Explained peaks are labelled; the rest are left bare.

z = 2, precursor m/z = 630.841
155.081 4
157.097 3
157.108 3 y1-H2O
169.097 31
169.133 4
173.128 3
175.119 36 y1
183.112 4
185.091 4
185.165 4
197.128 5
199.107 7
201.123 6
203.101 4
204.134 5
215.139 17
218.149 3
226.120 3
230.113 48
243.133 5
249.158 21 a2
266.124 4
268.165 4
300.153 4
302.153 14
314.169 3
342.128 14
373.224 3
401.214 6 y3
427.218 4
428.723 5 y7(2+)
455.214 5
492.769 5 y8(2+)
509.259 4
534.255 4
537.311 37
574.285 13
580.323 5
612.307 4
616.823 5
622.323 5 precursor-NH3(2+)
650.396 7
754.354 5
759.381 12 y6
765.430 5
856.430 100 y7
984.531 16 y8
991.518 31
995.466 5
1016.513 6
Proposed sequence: YLKPMLNPER, 0.98
PTMs: none
Formula: C57H93N15O15S
Share of listed intensity explained: 38%
Neutral mass: 1259.667 Da

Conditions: The study's record names Alteromonas macleodii and Ruegeria pomeroyi DSS-3. Recorded for this sample: strain: DSS-3; material: cells; medium: acetate. The proteins had been digested by trypsin. The peptides were measured on Orbitrap Fusion.